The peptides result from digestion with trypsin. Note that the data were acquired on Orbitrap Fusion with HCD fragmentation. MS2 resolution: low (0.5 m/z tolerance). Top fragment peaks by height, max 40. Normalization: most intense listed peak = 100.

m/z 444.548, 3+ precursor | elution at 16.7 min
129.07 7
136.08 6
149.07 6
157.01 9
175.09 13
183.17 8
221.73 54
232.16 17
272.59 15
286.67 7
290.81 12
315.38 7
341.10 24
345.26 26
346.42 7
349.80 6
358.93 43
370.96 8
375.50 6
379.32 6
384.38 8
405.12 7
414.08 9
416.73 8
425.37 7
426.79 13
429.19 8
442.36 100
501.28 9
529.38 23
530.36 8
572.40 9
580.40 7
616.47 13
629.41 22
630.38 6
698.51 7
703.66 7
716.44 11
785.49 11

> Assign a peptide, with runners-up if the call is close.
DDRNAGSSSPIGR
Assignment confidence: 0.99

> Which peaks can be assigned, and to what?
y1 at 175.09, y2 at 232.16, y3 at 345.26, y4 at 442.36, y4 2+ at 221.73, y5 at 529.38, y6 at 616.47, b4 at 501.28, b5 at 572.40, b5 2+ at 286.67, b6 at 629.41, b6 2+ at 315.38, b7 at 716.44, b7 2+ at 358.93, y4-NH3 at 425.37, b7-H2O 2+ at 349.80, b8-H2O at 785.49, y5 isotope at 530.36, b6 isotope at 630.38

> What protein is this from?
TFIIS helical bundle-like domain containing protein (BK022_05250, A0A1S1P393), residues 22 to 34.

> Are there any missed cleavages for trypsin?
The missed-cleavage count is 1, with no cut after R3.